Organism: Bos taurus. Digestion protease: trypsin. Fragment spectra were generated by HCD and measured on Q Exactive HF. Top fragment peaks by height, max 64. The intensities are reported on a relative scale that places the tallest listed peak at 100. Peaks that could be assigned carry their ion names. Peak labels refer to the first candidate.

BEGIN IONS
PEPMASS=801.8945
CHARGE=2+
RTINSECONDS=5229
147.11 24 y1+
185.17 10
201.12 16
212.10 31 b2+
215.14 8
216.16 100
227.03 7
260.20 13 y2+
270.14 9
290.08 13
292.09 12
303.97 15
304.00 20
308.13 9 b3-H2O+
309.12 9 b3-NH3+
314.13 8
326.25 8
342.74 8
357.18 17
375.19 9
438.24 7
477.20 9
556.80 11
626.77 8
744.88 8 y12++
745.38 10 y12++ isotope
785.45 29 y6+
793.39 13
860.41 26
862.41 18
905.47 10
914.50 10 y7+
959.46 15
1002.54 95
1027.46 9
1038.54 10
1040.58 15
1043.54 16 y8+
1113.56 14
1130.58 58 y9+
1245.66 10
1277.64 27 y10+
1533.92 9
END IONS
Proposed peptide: NPNFSEEPWLEIK - 99%
Mods: none; Elemental formula: C74H107N17O23; Calculated mass: 1601.7726 Da; Explained intensity: 31%; Protein's organism: Bos taurus; Observed mass: 1601.774 Da